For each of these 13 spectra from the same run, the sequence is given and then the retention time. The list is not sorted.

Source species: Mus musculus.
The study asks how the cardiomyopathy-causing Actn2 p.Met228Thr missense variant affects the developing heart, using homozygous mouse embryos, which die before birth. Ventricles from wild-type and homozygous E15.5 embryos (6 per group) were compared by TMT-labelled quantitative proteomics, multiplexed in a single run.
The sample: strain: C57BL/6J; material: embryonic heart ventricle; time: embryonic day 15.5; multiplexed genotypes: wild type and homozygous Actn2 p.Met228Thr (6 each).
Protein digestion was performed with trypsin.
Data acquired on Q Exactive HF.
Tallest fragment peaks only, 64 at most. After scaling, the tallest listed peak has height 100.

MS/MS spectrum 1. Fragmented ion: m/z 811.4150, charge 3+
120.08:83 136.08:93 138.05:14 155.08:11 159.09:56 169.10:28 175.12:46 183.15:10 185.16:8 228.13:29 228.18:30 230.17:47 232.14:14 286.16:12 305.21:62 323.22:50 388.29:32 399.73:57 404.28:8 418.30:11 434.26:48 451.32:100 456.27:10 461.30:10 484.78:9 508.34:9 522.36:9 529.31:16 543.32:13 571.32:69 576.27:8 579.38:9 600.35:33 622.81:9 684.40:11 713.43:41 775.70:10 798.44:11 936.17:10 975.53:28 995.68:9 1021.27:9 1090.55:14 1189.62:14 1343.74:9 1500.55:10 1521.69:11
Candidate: (tmtpro)-EHINLGC(cam)DVDFDIAGPSIR, probability 90%
Interpreted peaks: 120.08 = immonium F, 155.08 = int GP, 175.12 = y1, 228.13 = y4-NH3²⁺, 286.16 = b2²⁺, 305.21 = whole tag, 399.73 = b4²⁺, 434.26 = b1, 456.27 = b5²⁺, 484.78 = b6²⁺, 529.31 = y5, 543.32 = a2, 571.32 = b2, 600.35 = y6, 684.40 = b3, 713.43 = y7, 798.44 = b4, 975.53 = y9, 1090.55 = y10, 1189.62 = y11, 1521.69 = y14
Elution time: 65.0 minutes

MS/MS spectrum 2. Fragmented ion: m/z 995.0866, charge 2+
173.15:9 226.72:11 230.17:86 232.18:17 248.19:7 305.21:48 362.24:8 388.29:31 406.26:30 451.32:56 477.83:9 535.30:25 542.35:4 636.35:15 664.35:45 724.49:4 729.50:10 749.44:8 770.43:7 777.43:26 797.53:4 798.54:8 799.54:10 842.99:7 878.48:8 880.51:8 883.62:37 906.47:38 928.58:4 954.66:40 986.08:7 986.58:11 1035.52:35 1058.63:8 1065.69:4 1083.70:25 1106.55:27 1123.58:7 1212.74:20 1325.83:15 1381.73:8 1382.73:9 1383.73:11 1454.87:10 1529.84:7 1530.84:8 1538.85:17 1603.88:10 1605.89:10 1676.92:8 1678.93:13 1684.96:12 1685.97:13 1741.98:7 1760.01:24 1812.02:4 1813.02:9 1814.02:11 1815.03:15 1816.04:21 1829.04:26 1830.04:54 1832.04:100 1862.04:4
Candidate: (tmtpro)-TEELEEAK(tmtpro)K(tmtpro), probability 99%
Interpreted peaks: 305.21 = whole tag, 406.26 = b1, 451.32 = y1, 535.30 = b2, 542.35 = y4²⁺, 636.35 = a3, 664.35 = b3, 749.44 = a4, 777.43 = b4, 878.48 = a5, 883.62 = y2, 906.47 = b5, 954.66 = y3, 986.08 = p-H2O²⁺, 986.58 = p-NH3²⁺, 1035.52 = b6, 1065.69 = y4-H2O, 1083.70 = y4, 1106.55 = b7, 1212.74 = y5, 1325.83 = y6, 1454.87 = y7, 1538.85 = b8
Elution time: 21.2 minutes

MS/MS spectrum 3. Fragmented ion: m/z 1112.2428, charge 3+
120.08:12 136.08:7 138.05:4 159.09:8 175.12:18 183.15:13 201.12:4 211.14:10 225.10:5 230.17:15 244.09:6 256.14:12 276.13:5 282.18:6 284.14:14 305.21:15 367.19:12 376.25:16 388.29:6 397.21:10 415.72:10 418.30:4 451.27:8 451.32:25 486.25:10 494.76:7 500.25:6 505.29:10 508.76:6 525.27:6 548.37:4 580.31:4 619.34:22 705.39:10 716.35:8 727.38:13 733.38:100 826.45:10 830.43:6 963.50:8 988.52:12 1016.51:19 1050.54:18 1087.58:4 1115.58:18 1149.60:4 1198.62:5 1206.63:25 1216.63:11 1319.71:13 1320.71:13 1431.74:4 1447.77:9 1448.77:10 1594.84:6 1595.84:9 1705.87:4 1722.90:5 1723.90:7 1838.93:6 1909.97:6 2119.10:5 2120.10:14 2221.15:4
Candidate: (tmtpro)-AENNPWVTPIADQFQLGVSHVFEYIR, probability 99%
Interpreted peaks: 120.08 = immonium F, 136.08 = immonium Y, 159.09 = immonium W, 175.12 = y1, 183.15 = int PI-CO, 201.12 = int VT, 211.14 = int PI, 225.10 = int SH, 244.09 = int EN, 256.14 = int PW-CO, 276.13 = int QF, 282.18 = int PIA, 284.14 = int PW, 305.21 = whole tag, 376.25 = b1, 397.21 = int PIAD, 451.27 = y3, 505.29 = b2, 525.27 = int PIADQ, 580.31 = y4, 619.34 = b3, 705.39 = a4, 716.35 = b4-NH3, 727.38 = y5, 733.38 = b4, 826.45 = y6, 830.43 = b5, 963.50 = y7, 988.52 = a6, 1016.51 = b6, 1050.54 = y8, 1087.58 = a7, 1115.58 = b7, 1149.60 = y9, 1198.62 = b8-H2O, 1206.63 = y10, 1216.63 = b8, 1319.71 = y11, 1320.71 = y11 M+1, 1447.77 = y12, 1448.77 = y12 M+1, 1594.84 = y13, 1595.84 = y13 M+1, 1705.87 = y14-NH3, 1722.90 = y14, 1723.90 = y14 M+1, 2119.10 = y18
Elution time: 37.0 minutes

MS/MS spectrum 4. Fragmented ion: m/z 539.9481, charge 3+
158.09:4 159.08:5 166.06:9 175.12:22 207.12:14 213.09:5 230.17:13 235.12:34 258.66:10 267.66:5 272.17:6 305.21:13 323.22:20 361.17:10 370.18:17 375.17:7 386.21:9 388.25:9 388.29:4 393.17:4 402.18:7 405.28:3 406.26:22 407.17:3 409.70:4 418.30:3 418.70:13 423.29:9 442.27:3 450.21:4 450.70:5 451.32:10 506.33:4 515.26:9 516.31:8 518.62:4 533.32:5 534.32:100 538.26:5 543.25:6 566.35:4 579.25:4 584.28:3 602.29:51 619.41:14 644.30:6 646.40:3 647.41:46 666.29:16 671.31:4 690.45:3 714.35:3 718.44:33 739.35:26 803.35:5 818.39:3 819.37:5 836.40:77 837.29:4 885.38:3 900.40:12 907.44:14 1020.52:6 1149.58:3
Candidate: (tmtpro)-TQLAPHSEQM(ox)R, probability 99%
Interpreted peaks: 158.09 = y1-NH3, 175.12 = y1, 305.21 = whole tag, 370.18 = y6-CH4SO²⁺, 386.21 = y3-CH4SO, 393.17 = y6-H2O²⁺, 402.18 = y6²⁺, 406.26 = b1, 418.70 = y7-CH4SO²⁺, 450.21 = y3, 450.70 = y7²⁺, 506.33 = a2, 515.26 = y4-CH4SO, 516.31 = b2-H2O, 518.62 = p-CH4SO³⁺, 534.32 = b2, 579.25 = y4, 602.29 = y5-CH4SO, 619.41 = a3, 647.41 = b3, 666.29 = y5, 690.45 = a4, 718.44 = b4, 739.35 = y6-CH4SO, 803.35 = y6, 836.40 = y7-CH4SO, 900.40 = y7, 907.44 = y8-CH4SO, 1020.52 = y9-CH4SO
Elution time: 16.1 minutes

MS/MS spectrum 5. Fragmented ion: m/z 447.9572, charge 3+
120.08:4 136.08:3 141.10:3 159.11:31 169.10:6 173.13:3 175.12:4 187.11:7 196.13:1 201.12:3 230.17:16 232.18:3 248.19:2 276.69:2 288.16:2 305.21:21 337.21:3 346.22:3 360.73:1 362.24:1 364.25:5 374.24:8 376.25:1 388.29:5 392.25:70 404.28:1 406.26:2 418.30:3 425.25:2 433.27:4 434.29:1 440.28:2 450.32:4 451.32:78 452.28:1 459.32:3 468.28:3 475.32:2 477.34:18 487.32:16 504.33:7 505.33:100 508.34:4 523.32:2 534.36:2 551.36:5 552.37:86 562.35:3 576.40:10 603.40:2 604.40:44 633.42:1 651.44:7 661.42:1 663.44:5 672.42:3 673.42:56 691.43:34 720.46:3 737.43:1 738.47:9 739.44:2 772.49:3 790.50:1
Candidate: (tmtpro)-SLVSVTK(tmtpro), probability 99%
Interpreted peaks: 159.11 = int VS-CO, 169.10 = int VS-H2O, 173.13 = int VT-CO, 187.11 = int VS, 201.12 = int VT, 276.69 = y2²⁺, 288.16 = int SVT, 305.21 = whole tag, 360.73 = y4-H2O²⁺, 364.25 = a1, 392.25 = b1, 434.29 = y1-NH3, 451.32 = y1, 477.34 = a2, 487.32 = b2-H2O, 505.33 = b2, 534.36 = y2-H2O, 552.37 = y2, 576.40 = a3, 604.40 = b3, 633.42 = y3-H2O, 651.44 = y3, 663.44 = a4, 673.42 = b4-H2O, 691.43 = b4, 720.46 = y4-H2O, 738.47 = y4, 772.49 = b5-H2O, 790.50 = b5
Elution time: 23.3 minutes

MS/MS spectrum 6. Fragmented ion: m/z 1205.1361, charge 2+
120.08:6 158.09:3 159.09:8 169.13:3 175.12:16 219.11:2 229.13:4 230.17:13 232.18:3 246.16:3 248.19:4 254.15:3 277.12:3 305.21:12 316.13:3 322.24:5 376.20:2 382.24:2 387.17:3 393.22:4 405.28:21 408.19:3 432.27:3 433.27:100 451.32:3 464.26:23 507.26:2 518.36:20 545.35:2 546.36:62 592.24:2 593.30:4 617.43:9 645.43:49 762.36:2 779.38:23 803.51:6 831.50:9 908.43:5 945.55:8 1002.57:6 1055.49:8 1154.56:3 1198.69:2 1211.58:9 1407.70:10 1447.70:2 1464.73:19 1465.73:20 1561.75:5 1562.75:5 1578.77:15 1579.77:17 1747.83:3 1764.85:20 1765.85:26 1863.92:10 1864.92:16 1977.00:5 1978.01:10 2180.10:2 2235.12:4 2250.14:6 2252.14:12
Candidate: (tmtpro)-QIVWNGPVGVFEWEAFAR, probability 99%
Interpreted peaks: 120.08 = immonium F, 158.09 = y1-NH3, 159.09 = immonium W, 175.12 = y1, 219.11 = int AF, 229.13 = y2-NH3, 246.16 = y2, 254.15 = int GPV, 277.12 = int FE, 305.21 = whole tag, 316.13 = int EW, 376.20 = y3-NH3, 387.17 = int WEA, 393.22 = y3, 405.28 = a1, 433.27 = b1, 464.26 = y4, 518.36 = a2, 546.36 = b2, 592.24 = int FEWE, 593.30 = y5, 617.43 = a3, 645.43 = b3, 762.36 = y6-NH3, 779.38 = y6, 803.51 = a4, 831.50 = b4, 908.43 = y7, 945.55 = b5, 1002.57 = b6, 1055.49 = y8, 1154.56 = y9, 1198.69 = b8, 1211.58 = y10, 1407.70 = y12, 1447.70 = y13-NH3, 1464.73 = y13, 1465.73 = y13 M+1, 1561.75 = y14-NH3, 1562.75 = y14-NH3 M+1, 1578.77 = y14, 1579.77 = y14 M+1, 1747.83 = y15-NH3, 1764.85 = y15, 1765.85 = y15 M+1, 1863.92 = y16, 1864.92 = y16 M+1, 1977.00 = y17, 1978.01 = y17 M+1
Elution time: 36.6 minutes

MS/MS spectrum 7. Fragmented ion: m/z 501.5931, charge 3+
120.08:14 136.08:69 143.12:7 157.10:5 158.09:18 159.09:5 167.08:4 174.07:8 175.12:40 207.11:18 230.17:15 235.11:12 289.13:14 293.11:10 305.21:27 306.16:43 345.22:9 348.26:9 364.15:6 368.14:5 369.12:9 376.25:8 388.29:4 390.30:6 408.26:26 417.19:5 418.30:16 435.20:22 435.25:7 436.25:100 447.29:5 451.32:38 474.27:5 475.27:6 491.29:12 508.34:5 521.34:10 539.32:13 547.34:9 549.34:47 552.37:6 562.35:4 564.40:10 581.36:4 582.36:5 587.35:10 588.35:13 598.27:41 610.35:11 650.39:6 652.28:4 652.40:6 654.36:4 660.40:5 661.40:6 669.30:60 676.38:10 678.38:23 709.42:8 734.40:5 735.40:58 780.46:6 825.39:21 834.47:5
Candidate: (tmtpro)-MIEGVAYEMR, probability 99%
Interpreted peaks: 136.08 = immonium Y, 157.10 = int GV, 158.09 = y1-NH3, 175.12 = y1, 207.11 = int AY-CO, 235.11 = int AY, 289.13 = y2-NH3, 293.11 = int YE, 305.21 = whole tag, 306.16 = y2, 364.15 = int AYE, 408.26 = a1, 417.19 = y3-H2O, 435.20 = y3, 436.25 = b1, 521.34 = a2, 549.34 = b2, 598.27 = y4, 650.39 = a3, 652.28 = y5-NH3, 669.30 = y5, 678.38 = b3, 735.40 = b4, 825.39 = y7, 834.47 = b5
Elution time: 26.5 minutes

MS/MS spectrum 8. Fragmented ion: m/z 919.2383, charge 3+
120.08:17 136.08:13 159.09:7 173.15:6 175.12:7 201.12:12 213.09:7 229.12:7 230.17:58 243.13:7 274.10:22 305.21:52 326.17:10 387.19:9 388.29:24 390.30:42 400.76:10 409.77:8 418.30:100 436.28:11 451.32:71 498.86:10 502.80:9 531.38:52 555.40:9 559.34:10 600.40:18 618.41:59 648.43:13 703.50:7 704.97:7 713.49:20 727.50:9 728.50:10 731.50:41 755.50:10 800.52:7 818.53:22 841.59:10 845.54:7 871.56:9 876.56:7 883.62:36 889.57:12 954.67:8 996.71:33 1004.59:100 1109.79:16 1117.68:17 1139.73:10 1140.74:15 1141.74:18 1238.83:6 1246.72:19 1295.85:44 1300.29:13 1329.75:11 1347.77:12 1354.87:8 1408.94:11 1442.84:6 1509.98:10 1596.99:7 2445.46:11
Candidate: (tmtpro)-ILSISADIETIGEILK(tmtpro)K(tmtpro), probability 99%
Interpreted peaks: 201.12 = int LS, 229.12 = int DI, 243.13 = int IE, 274.10 = int SAD, 305.21 = whole tag, 387.19 = int ISAD, 390.30 = a1, 418.30 = b1, 451.32 = y1, 498.86 = y3²⁺, 531.38 = b2, 555.40 = y4²⁺, 600.40 = b3-H2O, 618.41 = b3, 648.43 = y6²⁺, 703.50 = a4, 704.97 = y7²⁺, 713.49 = b4-H2O, 731.50 = b4, 755.50 = y8²⁺, 800.52 = b5-H2O, 818.53 = b5, 871.56 = b6-H2O, 876.56 = y10²⁺, 883.62 = y2, 889.57 = b6, 996.71 = y3, 1004.59 = b7, 1109.79 = y4, 1117.68 = b8, 1238.83 = y5, 1246.72 = b9, 1295.85 = y6, 1329.75 = b10-H2O, 1347.77 = b10, 1408.94 = y7, 1442.84 = b11-H2O, 1509.98 = y8
Elution time: 37.4 minutes

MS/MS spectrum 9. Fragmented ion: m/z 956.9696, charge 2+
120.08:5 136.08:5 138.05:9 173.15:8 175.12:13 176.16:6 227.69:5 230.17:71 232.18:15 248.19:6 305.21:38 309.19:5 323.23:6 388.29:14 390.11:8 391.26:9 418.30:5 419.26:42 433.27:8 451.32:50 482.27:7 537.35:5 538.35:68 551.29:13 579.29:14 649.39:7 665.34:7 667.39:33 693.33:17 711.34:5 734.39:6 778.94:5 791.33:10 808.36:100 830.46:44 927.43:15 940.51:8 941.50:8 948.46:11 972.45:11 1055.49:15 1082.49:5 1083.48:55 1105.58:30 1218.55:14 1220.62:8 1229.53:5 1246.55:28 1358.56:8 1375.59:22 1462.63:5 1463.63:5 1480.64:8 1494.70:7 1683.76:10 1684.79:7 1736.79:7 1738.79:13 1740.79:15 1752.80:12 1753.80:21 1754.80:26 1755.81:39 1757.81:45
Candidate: (tmtpro)-NC(cam)NDFQYESK(tmtpro), probability 99%
Interpreted peaks: 120.08 = immonium F, 136.08 = immonium Y, 305.21 = whole tag, 390.11 = int C(cam)ND, 391.26 = a1, 419.26 = b1, 451.32 = y1, 538.35 = y2, 551.29 = a2, 579.29 = b2, 649.39 = y3-H2O, 665.34 = a3, 667.39 = y3, 693.33 = b3, 791.33 = b4-NH3, 808.36 = b4, 830.46 = y4, 940.51 = y5-H2O, 941.50 = y5-NH3, 948.46 = p-NH3²⁺, 1055.49 = a6, 1083.48 = b6, 1105.58 = y6, 1218.55 = a7, 1220.62 = y7, 1229.53 = b7-NH3, 1246.55 = b7, 1358.56 = b8-NH3, 1375.59 = b8, 1462.63 = b9, 1463.63 = b9 M+1, 1494.70 = y9
Elution time: 21.6 minutes

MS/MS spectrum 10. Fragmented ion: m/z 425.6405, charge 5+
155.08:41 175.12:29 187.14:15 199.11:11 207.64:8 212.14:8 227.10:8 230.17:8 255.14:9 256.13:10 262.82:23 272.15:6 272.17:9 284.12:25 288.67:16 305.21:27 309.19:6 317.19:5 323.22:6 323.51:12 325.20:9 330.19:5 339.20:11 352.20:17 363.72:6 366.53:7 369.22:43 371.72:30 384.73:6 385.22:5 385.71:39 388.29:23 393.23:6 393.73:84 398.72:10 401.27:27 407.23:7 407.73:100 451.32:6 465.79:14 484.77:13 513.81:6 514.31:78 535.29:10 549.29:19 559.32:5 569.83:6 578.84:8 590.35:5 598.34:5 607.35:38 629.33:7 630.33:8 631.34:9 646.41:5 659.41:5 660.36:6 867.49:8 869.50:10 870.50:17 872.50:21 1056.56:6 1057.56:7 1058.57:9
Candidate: (tmtpro)-RDTHPGEPEK(tmtpro)PPR, probability 99%
Interpreted peaks: 155.08 = int PG, 175.12 = y1, 199.11 = int EP-CO, 227.10 = int EP, 255.14 = y2-NH3, 272.15 = b4³⁺, 272.17 = y2, 284.12 = int PGE, 288.67 = b2²⁺, 305.21 = whole tag, 323.51 = b6³⁺, 330.19 = b3-H2O²⁺, 339.20 = b3²⁺, 352.20 = y3-NH3, 366.53 = b7³⁺, 369.22 = y3, 398.72 = b4-H2O²⁺, 401.27 = y4²⁺, 407.73 = b4²⁺, 465.79 = y5²⁺, 484.77 = b6²⁺, 514.31 = y6²⁺, 549.29 = b7²⁺, 559.32 = b2-NH3, 569.83 = y7-H2O²⁺, 578.84 = y7²⁺, 598.34 = y8-H2O²⁺, 607.35 = y8²⁺, 659.41 = int PEK(tmtpro), 660.36 = b3-NH3
Elution time: 15.9 minutes

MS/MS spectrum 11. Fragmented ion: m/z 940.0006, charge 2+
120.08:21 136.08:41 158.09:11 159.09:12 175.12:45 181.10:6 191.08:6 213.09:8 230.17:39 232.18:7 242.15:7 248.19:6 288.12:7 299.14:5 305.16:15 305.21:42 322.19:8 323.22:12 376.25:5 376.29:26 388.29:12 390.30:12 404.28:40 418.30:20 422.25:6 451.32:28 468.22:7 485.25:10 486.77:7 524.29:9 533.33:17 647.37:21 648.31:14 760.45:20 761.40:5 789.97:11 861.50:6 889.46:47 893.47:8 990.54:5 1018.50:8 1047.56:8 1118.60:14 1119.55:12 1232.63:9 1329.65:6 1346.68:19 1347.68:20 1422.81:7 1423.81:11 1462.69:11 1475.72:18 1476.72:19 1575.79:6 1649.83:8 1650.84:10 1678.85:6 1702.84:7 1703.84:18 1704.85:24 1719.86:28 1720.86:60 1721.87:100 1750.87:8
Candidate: (tmtpro)-VENLTEGAIYYFR, probability 99%
Interpreted peaks: 120.08 = immonium F, 136.08 = immonium Y, 158.09 = y1-NH3, 175.12 = y1, 242.15 = int GAI, 288.12 = int TEG, 305.16 = y2-NH3, 305.21 = whole tag, 322.19 = y2, 376.29 = a1, 404.28 = b1, 468.22 = y3-NH3, 485.25 = y3, 533.33 = b2, 647.37 = b3, 648.31 = y4, 760.45 = b4, 761.40 = y5, 861.50 = b5, 889.46 = y7, 990.54 = b6, 1018.50 = y8, 1047.56 = b7, 1118.60 = b8, 1119.55 = y9, 1232.63 = y10, 1329.65 = y11-NH3, 1346.68 = y11, 1347.68 = y11 M+1, 1475.72 = y12, 1476.72 = y12 M+1
Elution time: 32.1 minutes

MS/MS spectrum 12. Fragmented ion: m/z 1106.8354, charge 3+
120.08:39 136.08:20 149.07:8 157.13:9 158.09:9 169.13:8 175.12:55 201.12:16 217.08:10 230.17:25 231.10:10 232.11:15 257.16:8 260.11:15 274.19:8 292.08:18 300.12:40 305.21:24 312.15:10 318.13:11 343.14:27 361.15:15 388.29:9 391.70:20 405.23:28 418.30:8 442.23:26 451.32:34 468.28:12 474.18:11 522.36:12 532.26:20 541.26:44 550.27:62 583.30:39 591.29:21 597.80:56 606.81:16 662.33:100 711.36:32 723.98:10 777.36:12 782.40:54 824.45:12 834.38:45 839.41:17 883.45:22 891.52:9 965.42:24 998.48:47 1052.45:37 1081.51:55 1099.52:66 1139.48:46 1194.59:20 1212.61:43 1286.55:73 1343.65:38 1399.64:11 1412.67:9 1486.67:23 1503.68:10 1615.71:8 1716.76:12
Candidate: (tmtpro)-YDQATDTIMC(cam)VTESIFSSMGDAGEMVR, probability 99%
Interpreted peaks: 120.08 = immonium F, 136.08 = immonium Y, 158.09 = y1-NH3, 175.12 = y1, 201.12 = int VT, 217.08 = int TD, 231.10 = int TE, 232.11 = int C(cam)V-CO, 257.16 = y2-NH3, 260.11 = int C(cam)V, 274.19 = y2, 292.08 = int MC(cam), 300.12 = int TDT-H2O, 305.21 = whole tag, 318.13 = int TDT, 343.14 = int C(cam)VT-H2O, 361.15 = int C(cam)VT, 405.23 = y3, 468.28 = b1, 583.30 = b2, 591.29 = y5, 662.33 = y6, 711.36 = b3, 777.36 = y7, 782.40 = b4, 834.38 = y8, 883.45 = b5, 965.42 = y9, 998.48 = b6, 1052.45 = y10, 1081.51 = b7-H2O, 1099.52 = b7, 1139.48 = y11, 1194.59 = b8-H2O, 1212.61 = b8, 1286.55 = y12, 1343.65 = b9, 1399.64 = y13, 1486.67 = y14, 1503.68 = b10, 1615.71 = y15, 1716.76 = y16
Elution time: 39.3 minutes

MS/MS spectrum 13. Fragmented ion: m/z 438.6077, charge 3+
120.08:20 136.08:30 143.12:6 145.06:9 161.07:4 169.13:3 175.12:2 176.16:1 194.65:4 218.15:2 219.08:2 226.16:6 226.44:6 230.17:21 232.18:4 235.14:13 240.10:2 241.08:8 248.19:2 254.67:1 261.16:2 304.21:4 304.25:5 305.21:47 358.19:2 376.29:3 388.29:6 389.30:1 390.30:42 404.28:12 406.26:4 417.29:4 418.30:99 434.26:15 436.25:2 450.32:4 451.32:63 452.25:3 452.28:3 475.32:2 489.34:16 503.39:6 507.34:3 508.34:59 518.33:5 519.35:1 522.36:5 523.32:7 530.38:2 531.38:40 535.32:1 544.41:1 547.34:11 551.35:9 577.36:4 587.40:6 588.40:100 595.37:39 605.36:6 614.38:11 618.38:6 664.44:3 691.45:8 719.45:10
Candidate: (tmtpro)-LLGMSGK(tmtpro), probability 99%
Interpreted peaks: 145.06 = int SG, 219.08 = int MS, 226.16 = y1²⁺, 254.67 = y2²⁺, 305.21 = whole tag, 390.30 = a1, 418.30 = b1, 451.32 = y1, 503.39 = a2, 508.34 = y2, 531.38 = b2, 577.36 = y3-H2O, 588.40 = b3, 595.37 = y3, 691.45 = a4, 719.45 = b4
Elution time: 25.5 minutes